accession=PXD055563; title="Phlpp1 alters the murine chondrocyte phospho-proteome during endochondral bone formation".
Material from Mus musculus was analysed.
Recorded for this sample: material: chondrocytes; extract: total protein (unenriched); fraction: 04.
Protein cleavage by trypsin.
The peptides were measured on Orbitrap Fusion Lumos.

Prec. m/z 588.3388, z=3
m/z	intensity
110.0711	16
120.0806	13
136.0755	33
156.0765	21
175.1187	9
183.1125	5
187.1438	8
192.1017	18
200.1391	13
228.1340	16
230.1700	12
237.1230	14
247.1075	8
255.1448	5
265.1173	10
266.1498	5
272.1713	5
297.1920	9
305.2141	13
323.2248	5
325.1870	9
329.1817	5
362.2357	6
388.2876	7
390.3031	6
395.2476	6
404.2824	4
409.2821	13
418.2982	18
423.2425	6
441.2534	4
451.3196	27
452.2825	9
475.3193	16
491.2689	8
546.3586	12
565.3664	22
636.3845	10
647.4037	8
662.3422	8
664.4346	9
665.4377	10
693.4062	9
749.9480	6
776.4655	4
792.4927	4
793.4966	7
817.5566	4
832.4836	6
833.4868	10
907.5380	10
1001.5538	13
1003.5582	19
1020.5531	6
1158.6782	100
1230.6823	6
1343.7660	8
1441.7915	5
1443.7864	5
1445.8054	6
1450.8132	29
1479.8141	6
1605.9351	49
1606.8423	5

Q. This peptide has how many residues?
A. 12 amino acid residues.

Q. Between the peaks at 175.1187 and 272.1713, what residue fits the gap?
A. The spacing of 97.0526 matches proline (P), whose residue mass is 97.0528.

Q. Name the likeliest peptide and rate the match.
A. YTINIPEDLK(tmtpro)PR
ID confidence: confident, 99%

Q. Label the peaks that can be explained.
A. {"y7": 1158.68, "Imm-Y": 136.08, "a2": 237.12, "y4²⁺": 409.28, "intact tag": 305.21, "y8²⁺": 636.38, "b2": 265.12, "y1": 175.12, "internal NIP": 325.19, "y9²⁺": 693.41, "b2-H2O": 247.11, "y10²⁺": 749.95, "internal TIN": 329.18, "y2": 272.17, "y2-NH3": 255.14, "y4": 817.56}

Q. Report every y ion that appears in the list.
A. y1, y2, y4, y7, y8, y9 and y10.

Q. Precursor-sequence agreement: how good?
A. m/z calculated: 588.3389. Resulting error: -0.2 ppm.

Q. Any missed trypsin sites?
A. There are none.